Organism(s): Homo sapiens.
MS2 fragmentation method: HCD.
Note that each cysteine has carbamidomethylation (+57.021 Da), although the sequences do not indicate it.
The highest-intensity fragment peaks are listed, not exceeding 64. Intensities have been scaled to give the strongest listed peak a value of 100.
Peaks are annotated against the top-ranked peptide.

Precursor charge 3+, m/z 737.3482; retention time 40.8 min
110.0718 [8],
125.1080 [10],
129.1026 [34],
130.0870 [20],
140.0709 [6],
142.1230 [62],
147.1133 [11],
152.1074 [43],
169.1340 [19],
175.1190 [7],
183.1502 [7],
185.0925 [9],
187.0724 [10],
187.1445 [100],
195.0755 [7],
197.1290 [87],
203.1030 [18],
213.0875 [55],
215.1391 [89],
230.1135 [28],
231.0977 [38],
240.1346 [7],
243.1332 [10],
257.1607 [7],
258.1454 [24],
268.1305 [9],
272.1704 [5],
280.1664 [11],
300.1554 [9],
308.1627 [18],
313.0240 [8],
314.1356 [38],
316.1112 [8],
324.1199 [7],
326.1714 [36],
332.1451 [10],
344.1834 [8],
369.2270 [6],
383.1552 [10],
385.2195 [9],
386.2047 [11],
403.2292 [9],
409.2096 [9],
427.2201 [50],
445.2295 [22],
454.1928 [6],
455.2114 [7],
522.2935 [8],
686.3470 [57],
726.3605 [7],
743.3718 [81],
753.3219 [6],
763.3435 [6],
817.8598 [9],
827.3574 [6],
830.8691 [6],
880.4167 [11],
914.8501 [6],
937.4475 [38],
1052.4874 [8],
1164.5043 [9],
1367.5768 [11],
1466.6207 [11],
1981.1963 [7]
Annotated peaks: 110.07 imm(H), 129.10 y1-H2O, 130.09 y1-NH3, 147.11 y1, 187.07 int(EG), 187.14 a2, 197.13 b2-H2O, 203.10 int(TE-CO), 213.09 int(TE-H2O), 215.14 b2, 231.10 int(TE), 243.13 int(IE), 257.16 y2-H2O, 258.15 y2-NH3, 300.16 int(IEG), 314.14 int(TET-H2O), 316.11 int(DAE), 326.17 b3-H2O, 332.15 int(TET), 344.18 b3, 385.22 y3-H2O, 386.20 y3-NH3, 403.23 y3, 427.22 b4-H2O, 445.23 b4, 686.35 y6, 726.36 b7-H2O, 743.37 y7, 753.32 y15-H2O 2+, 817.86 y16-H2O 2+, 830.87 b17-H2O 2+, 880.42 y8, 937.45 y9, 1052.49 y10, 1164.50 y11-NH3, 1367.58 y13
Likeliest peptide: LTETIEGVDAEDGHGPGEQQK 0.99
Molecular formula: C91H144N26O38; Error: +4.2 ppm; Explained intensity: 73%; Bonds covered: 11 of 20; Protein's organism: Homo sapiens; Order not shown by the fragments: L1-T2, I5-V8, D9-E11, P16-E18